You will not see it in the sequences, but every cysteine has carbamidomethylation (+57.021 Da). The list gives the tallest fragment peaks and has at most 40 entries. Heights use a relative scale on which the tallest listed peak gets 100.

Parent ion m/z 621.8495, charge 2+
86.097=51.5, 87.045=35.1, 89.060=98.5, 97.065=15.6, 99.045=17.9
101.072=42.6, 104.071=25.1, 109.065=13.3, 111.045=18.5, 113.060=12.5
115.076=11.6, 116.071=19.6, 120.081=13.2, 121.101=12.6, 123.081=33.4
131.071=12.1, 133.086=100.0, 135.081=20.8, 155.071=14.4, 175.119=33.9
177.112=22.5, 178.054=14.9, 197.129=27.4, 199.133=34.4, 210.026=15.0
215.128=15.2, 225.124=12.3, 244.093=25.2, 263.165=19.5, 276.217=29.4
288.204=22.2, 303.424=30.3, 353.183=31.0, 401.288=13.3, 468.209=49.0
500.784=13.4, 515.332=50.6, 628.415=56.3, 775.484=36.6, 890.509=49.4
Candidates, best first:
1) (pyro)-QIQDFINLLR 0.99
Monoisotopic mass: 1241.6768 Da | Matched intensity: 43% | Backbone bonds with an ion: 8 of 9 | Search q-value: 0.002 | Protein match: Biotin carboxyl carrier protein of acetyl-CoA carboxylase (accB, A0A0S4KYU8) | Location: 38-47 | Residues the ladder does not order: Q1-I2
Peak labels: y5 628.415, immonium L/I 86.097, y4 515.332, y7 890.509, b4 468.209, immonium Q 101.072, y6 775.484, y1 175.119, b3 353.183, a2 197.129, y2 288.204, y8-H2O^2+ 500.784, y3 401.288, immonium F 120.081, b2 225.124

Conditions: Derived from Candidatus Nitrospira inopinata. Digest: trypsin. Instrument = Q Exactive HF; fragmentation = HCD.